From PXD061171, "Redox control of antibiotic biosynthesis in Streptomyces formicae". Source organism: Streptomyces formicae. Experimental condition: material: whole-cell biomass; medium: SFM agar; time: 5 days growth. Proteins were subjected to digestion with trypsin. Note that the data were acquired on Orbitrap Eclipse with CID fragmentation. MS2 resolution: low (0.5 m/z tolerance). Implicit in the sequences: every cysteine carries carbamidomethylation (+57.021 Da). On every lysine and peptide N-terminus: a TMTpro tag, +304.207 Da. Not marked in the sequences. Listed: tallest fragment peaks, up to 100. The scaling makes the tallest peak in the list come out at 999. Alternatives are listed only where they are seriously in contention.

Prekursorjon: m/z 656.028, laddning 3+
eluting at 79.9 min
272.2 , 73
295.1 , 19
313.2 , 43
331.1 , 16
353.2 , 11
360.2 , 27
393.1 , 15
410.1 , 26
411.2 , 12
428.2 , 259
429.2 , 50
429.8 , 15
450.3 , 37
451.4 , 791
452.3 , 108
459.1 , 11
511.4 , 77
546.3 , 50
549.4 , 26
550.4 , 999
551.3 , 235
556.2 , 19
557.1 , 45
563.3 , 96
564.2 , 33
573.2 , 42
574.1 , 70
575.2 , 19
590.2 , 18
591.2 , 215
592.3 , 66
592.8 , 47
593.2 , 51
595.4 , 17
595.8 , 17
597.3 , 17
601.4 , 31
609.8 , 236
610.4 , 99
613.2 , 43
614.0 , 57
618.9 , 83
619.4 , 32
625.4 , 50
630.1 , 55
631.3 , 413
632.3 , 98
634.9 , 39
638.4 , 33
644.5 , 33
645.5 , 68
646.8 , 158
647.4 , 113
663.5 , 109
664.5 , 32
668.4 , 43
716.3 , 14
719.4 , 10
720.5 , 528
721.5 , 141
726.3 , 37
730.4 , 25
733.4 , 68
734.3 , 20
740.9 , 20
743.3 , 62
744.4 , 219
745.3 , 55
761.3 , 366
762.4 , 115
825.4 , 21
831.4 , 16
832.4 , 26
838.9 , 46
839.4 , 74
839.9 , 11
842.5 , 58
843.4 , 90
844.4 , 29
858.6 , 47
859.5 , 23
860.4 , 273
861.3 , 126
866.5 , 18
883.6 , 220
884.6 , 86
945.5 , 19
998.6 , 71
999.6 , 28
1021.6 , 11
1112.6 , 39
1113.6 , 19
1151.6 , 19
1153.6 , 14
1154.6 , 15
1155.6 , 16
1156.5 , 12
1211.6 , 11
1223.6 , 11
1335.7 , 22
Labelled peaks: 272.2 y2 +PR | 631.3 y5 +PFD | 730.4 y6 +V | 645.5 b4 | 744.4 b5 +V | 858.6 b6 +N | 511.4 b7(2+) +Y | 618.9 b9(2+) +NT | 1335.7 b10 +V | 668.4 b10(2+) | 613.2 y5-H2O | 609.8 b9-H2O(2+) | 632.3 y5 13C | 745.3 b5 13C | 859.5 b6 13C
Interpretation: AGIVVNYNTVPFDPR
Reliability: good
PTMs: only the fixed ones; Theoretical neutral mass: 1965.0645 Da; Intensity explained: 18%; Cleavages seen: 7 of 14; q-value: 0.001; From protein: Serine hydroxymethyltransferase (glyA, A0A291QEP3); Position in protein: 348-362; Protein's organism: Streptomyces formicae